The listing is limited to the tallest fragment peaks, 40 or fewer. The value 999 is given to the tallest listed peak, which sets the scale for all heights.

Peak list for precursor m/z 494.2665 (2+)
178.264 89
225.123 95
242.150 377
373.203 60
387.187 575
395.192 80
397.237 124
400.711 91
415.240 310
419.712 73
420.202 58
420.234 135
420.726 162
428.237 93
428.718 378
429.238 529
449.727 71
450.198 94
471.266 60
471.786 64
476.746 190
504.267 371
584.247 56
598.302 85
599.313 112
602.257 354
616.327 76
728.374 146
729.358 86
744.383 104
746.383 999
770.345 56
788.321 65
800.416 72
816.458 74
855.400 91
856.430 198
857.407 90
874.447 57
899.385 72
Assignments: 599.31 -> y5, 746.38 -> y6 +F, 874.45 -> y7 +Q, 242.15 -> b2 +IQ, 728.37 -> b6, 856.43 -> b7 +Q, 428.72 -> b7++, 729.36 -> y6-NH3, 857.41 -> y7-NH3, 225.12 -> b2-NH3, 419.71 -> b7-H2O++, 420.20 -> b7-NH3++
Match: IQFTHTQI - 99%
PTMs: none; Molecular formula: C45H70N12O13; Error: -0.1 ppm; Backbone bonds with an ion: 5 of 7; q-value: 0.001; Protein match: RNA helicase aquarius (AQR, O60306); Protein's organism: Homo sapiens; Order not fixed by the main ion series: T4-T6

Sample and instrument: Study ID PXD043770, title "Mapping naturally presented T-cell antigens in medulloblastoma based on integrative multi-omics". The sample derives from Homo sapiens. Tissue lysed in CHAPS buffer; HLA-I (W6/32) and HLA-II (Tü39/L243) immunoaffinity purification, TFA elution, ultrafiltration; some ZipTip C18 desalted, others direct injection; label-free DDA on Orbitrap Fusion Lumos. Data were acquired on peptides that had not been treated with a protease. Mass spectrometer Orbitrap Fusion Lumos, fragmentation CID.